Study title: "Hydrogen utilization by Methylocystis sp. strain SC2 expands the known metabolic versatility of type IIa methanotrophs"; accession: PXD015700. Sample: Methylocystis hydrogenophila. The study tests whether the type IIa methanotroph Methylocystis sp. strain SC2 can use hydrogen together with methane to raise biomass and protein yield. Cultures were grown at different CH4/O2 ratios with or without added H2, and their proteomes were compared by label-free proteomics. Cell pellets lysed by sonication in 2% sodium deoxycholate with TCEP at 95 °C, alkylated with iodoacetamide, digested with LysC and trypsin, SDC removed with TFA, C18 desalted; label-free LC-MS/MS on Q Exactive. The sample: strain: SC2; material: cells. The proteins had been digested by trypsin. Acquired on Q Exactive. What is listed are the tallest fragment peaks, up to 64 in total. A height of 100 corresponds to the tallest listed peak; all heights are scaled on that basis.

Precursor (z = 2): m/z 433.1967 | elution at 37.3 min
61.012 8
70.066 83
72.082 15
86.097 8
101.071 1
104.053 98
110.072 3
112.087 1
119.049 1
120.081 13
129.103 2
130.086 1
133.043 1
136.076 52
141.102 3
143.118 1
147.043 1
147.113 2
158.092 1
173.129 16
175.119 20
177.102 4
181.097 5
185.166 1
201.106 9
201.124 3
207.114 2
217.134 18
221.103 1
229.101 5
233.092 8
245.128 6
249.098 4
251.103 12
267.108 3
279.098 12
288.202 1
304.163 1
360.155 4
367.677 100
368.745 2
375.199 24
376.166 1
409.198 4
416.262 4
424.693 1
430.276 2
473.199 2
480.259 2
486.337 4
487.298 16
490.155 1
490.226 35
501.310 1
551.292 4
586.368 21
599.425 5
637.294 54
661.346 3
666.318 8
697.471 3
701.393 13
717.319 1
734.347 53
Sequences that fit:
1. MPFDAER	99%
Mods: none; Elemental formula: C37H56N10O12S; Theoretical neutral mass: 864.3800 Da; Precursor mass error: -1.3 ppm; Matched intensity: 66%; Backbone bonds with an ion: 6 of 6; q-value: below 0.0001; Neutral mass: 864.379 Da; Order not shown by the fragments: none
Fragment assignments:
ion	m/z
imm. P	70.066
imm. M	104.053
imm. R-NH3	112.087
imm. F	120.081
y1-NH3	158.092
y1	175.119
a2	201.106
internal PF-CO	217.134
b2	229.101
internal PF	245.128
y2	304.163
internal PFD	360.155
y6^2+	367.677
y3	375.199
b3	376.166
y4-NH3	473.199
y4	490.226
y5	637.294
y6-NH3	717.319
y6	734.347